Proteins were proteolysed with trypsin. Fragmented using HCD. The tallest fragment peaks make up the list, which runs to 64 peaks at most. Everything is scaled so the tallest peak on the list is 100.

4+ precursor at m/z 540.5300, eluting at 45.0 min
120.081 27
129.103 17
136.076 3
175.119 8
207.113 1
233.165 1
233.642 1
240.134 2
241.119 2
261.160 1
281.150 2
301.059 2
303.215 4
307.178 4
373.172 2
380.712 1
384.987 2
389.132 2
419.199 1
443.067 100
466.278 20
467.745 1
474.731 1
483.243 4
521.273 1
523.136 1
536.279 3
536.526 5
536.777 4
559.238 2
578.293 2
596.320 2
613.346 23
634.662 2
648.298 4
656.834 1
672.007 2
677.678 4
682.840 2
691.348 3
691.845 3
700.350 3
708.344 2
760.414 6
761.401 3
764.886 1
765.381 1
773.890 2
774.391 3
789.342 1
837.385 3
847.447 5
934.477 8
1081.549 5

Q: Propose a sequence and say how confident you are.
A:
- KEDADRIHIFSSFFYKR, 99%

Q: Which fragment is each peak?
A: {"imm. F": 120.081, "imm. Y": 136.076, "y1": 175.119, "IF-28 internal": 233.165, "y3^2": 233.642, "b2-18": 240.134, "b2-17": 241.119, "IF internal": 261.160, "y2": 303.215, "y4^2": 307.178, "b3": 373.172, "y5^2": 380.712, "y3": 466.278, "y7^2": 467.745, "b8-17^2": 474.731, "b8^2": 483.243, "prec-17^4": 536.279, "prec-17^4 iso1": 536.526, "prec-17^4 iso2": 536.777, "b5": 559.238, "y14^3": 596.320, "y4": 613.346, "y15^3": 634.662, "b11^2": 656.834, "y16^3": 677.678, "b12-18^2": 691.348, "b12-17^2": 691.845, "b12^2": 700.350, "y5": 760.414, "b13-18^2": 764.886, "b13-17^2": 765.381, "b13^2": 773.890, "b13^2 iso1": 774.391, "y6": 847.447, "y7": 934.477, "y8": 1081.549}

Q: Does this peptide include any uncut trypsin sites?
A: 3, after K1, R6 and K16.

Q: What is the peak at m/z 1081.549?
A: m/z 1081.549 = y8; the last 8 residues (FSSFFYKR), charge 1+.

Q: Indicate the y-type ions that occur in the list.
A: y1, y2, y3, y4, y5, y6, y7, y8, y14, y15 and y16.